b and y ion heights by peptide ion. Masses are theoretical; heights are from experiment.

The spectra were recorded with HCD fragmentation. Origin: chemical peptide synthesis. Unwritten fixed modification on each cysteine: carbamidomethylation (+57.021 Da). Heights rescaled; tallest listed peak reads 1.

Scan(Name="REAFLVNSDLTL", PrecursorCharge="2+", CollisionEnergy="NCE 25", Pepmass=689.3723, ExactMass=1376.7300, peakList=[(623.825, 1.00, "b11 2+"), (1145.595, 0.96, "b10"), (1032.511, 0.93, "b9"), (233.150, 0.88, "y2"), (716.409, 0.68, "b6"), (516.759, 0.40, "b9 2+"), (617.341, 0.33, "b5"), (573.301, 0.23, "b10 2+"), (830.452, 0.22, "b7"), (504.257, 0.12, "b4"), (917.484, 0.11, "b8"), (662.336, 0.09, "y6"), (132.102, 0.07, "y1"), (415.730, 0.07, "b7 2+"), (1246.643, 0.07, "b11"), (459.246, 0.06, "b8 2+"), (761.404, 0.05, "y7"), (346.234, 0.04, "y3"), (357.188, 0.04, "b3"), (358.708, 0.03, "b6 2+"), (286.151, 0.02, "b2"), (548.293, 0.02, "y5"), (874.488, 0.02, "y8"), (461.261, 0.01, "y4")])

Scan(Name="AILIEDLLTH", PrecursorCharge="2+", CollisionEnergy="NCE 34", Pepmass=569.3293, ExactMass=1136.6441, peakList=[(185.128, 1.00, "b2"), (257.124, 0.64, "y2"), (156.077, 0.47, "y1"), (298.213, 0.44, "b3"), (727.362, 0.34, "y6"), (840.446, 0.21, "y7"), (370.208, 0.18, "y3"), (953.530, 0.17, "y8"), (598.320, 0.11, "y5"), (483.293, 0.10, "y4"), (411.297, 0.02, "b4"), (420.727, 0.02, "y7 2+")])

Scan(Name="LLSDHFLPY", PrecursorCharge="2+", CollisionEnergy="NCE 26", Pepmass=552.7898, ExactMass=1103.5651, peakList=[(279.134, 1.00, "y2"), (826.446, 0.86, "b7"), (713.362, 0.18, "b6"), (878.404, 0.17, "y7"), (462.253, 0.08, "b8 2+"), (227.175, 0.07, "b2"), (182.081, 0.04, "y1"), (991.488, 0.03, "y8"), (413.727, 0.02, "b7 2+"), (566.293, 0.02, "b5"), (357.184, 0.01, "b6 2+"), (392.218, 0.01, "y3")])

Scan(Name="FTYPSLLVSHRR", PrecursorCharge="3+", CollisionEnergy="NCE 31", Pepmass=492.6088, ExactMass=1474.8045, peakList=[(532.820, 1.00, "y9 2+"), (614.352, 0.80, "y10 2+"), (664.875, 0.38, "y11 2+"), (249.123, 0.11, "b2"), (484.293, 0.11, "y8 2+"), (175.119, 0.07, "y1"), (440.777, 0.02, "y7 2+"), (555.311, 0.02, "y4"), (654.379, 0.01, "y5")])

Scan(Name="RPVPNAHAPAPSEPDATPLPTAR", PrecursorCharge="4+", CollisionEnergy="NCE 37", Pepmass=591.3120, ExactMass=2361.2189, peakList=[(654.393, 1.00, "y6"), (444.257, 0.60, "y4"), (506.278, 0.43, "b10 2+"), (843.458, 0.33, "b8"), (422.233, 0.30, "b8 2+"), (662.841, 0.29, "b13 2+"), (386.714, 0.23, "b7 2+"), (635.362, 0.17, "b6"), (768.881, 0.16, "b15 2+"), (1011.548, 0.15, "b10"), (772.421, 0.13, "b7"), (755.441, 0.10, "y7"), (826.478, 0.09, "y8"), (175.119, 0.08, "y1"), (557.341, 0.08, "y5"), (470.759, 0.07, "b9 2+"), (327.700, 0.06, "y6 2+"), (598.320, 0.06, "b12 2+"), (222.632, 0.05, "y4 2+"), (353.230, 0.05, "b3"), (941.505, 0.05, "y9"), (1038.558, 0.04, "y10"), (347.204, 0.03, "y3"), (471.256, 0.03, "y9 2+"), (804.400, 0.03, "b16 2+"), (1324.676, 0.03, "b13"), (246.156, 0.02, "y2"), (554.804, 0.02, "b11 2+"), (564.325, 0.02, "b5"), (640.331, 0.02, "b19 3+"), (254.161, 0.01, "b2"), (519.783, 0.01, "y10 2+")])

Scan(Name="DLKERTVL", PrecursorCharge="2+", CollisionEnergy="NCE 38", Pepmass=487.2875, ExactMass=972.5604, peakList=[(745.457, 1.00, "y6"), (617.362, 0.83, "y5"), (132.102, 0.25, "y1"), (373.232, 0.23, "y6 2+"), (488.319, 0.18, "y4"), (429.774, 0.11, "y7 2+"), (486.256, 0.07, "b4"), (858.541, 0.07, "y7"), (229.118, 0.06, "b2"), (321.682, 0.06, "b5 2+"), (743.405, 0.05, "b6"), (372.206, 0.04, "b6 2+"), (421.740, 0.03, "b7 2+"), (642.357, 0.03, "b5"), (842.473, 0.03, "b7"), (231.170, 0.02, "y2"), (357.213, 0.02, "b3")])

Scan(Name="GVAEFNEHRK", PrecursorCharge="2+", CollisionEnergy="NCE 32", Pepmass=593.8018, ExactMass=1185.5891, peakList=[(515.757, 1.00, "y8 2+"), (1030.506, 0.63, "y8"), (830.427, 0.57, "y6"), (157.097, 0.45, "b2"), (683.358, 0.41, "y5"), (959.469, 0.35, "y7"), (228.134, 0.33, "b3"), (440.273, 0.29, "y3"), (480.238, 0.27, "y7 2+"), (415.717, 0.18, "y6 2+"), (303.214, 0.16, "y2"), (357.177, 0.10, "b4"), (520.749, 0.10, "b9 2+"), (569.315, 0.10, "y4"), (147.113, 0.08, "y1"), (504.245, 0.04, "b5"), (565.291, 0.04, "y9 2+")])